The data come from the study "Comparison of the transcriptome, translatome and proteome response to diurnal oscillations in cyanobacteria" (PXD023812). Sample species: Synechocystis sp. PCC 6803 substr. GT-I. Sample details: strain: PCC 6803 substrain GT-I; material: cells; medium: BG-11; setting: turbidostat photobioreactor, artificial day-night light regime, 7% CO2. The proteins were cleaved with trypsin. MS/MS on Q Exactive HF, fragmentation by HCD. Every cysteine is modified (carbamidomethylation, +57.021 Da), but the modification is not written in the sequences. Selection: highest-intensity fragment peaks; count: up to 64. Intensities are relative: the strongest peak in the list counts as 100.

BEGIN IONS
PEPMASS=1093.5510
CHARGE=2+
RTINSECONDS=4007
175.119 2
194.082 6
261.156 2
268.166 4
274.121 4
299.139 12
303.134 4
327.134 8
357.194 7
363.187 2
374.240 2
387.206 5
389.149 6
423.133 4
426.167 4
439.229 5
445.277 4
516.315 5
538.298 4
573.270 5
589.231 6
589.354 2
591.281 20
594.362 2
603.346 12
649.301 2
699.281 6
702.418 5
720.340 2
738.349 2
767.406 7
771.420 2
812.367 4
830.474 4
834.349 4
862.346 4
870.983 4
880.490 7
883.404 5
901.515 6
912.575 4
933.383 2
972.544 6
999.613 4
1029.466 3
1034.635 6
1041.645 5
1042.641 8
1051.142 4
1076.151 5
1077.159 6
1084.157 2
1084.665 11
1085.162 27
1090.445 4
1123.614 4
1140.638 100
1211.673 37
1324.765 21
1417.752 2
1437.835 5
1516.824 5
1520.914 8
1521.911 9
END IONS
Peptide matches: {"YYFDCLLAPAAAQVSAALNK": "99%"}
Elemental formula: C100H152N24O29S
Calculated mass: 2185.0878 Da
Precursor mass error: -0.2 ppm
Matched intensity: 57%
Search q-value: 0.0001
Protein match: Putative diflavin flavoprotein A 3 (dfa3, P74373)
Protein positions: 222-241
Precursor neutral mass: 2185.087 Da
Peak annotations:
y2 261.156
internal-CL 274.121
a2 299.139
b2 327.134
y3 374.240
internal-CLL 387.206
internal-DCL 389.149
internal-FDC 423.133
internal-YFD 426.167
internal-PAAAQ 439.229
y4 445.277
y5 516.315
internal-PAAAQV 538.298
b4 589.231
y6 603.346
y7 702.418
y8 830.474
a6 834.349
b6 862.346
y9 901.515
y10 972.544
y12-NH3 1123.614
y12 1140.638
y13 1211.673
y14 1324.765
y15 1437.835